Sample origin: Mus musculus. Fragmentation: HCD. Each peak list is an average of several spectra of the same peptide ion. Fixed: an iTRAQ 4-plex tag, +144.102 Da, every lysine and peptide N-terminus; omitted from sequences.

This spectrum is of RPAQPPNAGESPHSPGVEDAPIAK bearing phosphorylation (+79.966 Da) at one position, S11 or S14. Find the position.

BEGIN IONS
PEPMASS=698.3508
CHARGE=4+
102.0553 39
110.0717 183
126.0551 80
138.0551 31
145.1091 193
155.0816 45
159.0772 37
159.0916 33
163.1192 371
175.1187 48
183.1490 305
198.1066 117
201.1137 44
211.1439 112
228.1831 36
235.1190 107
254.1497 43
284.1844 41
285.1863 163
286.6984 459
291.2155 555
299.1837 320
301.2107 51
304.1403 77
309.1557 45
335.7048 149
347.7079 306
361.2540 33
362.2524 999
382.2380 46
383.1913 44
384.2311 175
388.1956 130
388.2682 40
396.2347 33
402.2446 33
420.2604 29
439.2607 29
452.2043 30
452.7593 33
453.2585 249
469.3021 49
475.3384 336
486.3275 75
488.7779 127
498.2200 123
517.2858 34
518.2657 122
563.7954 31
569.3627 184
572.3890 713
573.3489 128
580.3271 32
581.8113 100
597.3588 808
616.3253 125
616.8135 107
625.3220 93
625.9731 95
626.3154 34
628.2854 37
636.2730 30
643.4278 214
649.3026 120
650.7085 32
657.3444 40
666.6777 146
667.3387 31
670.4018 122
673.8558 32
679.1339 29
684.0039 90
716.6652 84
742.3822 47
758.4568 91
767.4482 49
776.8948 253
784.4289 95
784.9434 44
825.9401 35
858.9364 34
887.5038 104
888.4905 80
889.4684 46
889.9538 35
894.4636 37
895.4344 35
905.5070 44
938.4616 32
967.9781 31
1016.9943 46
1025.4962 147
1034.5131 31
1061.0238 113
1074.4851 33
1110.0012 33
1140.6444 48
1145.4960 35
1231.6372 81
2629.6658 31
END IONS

A fit to b(11)++ at 625.3220 and b(13)++ at 742.3822 is obtained with S14 and not with S11. RPAQPPNAGESPHS[+79.9663]PGVEDAPIAK, with S14 as the site.

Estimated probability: 95%
Fragment matches: {"y(2)": 362.2524, "b(4)": 597.3588, "y(4)": 572.3890, "y(1)": 291.2155, "y(4)++": 286.6984, "y(3)": 475.3384, "b(4)++": 299.1837, "b(5)++": 347.7079, "int(PI-CO)": 183.1490, "b(14)-H3PO4++": 776.8948, "b(7)++": 453.2585, "y(5)": 643.4278, "tag ion": 145.1091, "a(4)": 569.3627, "immonium H": 110.0717, "b(19)-H3PO4++": 1025.4962, "b(8)++": 488.7779, "b(11)-H2O++": 616.3253, "int(PGVED)": 498.2200, "b(20)-H3PO4++": 1061.0238, "int(PI)": 211.1439, "int(PH)": 235.1190, "b(11)-NH3++": 616.8135, "y(7)": 887.5038, "b(10)++": 581.8113, "b(11)++": 625.3220, "y(6)": 758.4568, "b(19)+++": 716.6652, "b(11)-H2O": 1231.6372, "b(7)-NH3": 888.4905, "b(1)": 301.2107, "b(3)": 469.3021, "y(10)": 1140.6444, "b(13)++": 742.3822, "int(PPN)": 309.1557, "int(PG)": 155.0816, "int(PGVE)": 383.1913, "b(7)": 905.5070, "int(PGV)": 254.1497, "immonium E": 102.0553, "y(17)-H3PO4++": 894.4636, "b(9)++": 517.2858, "y(16)-H3PO4++": 858.9364, "b(19)++": 1074.4851, "b(20)++": 1110.0012, "b(6)++": 396.2347, "b(4)-NH3": 580.3271, "b(12)++": 673.8558, "b(18)-H3PO4++": 967.9781}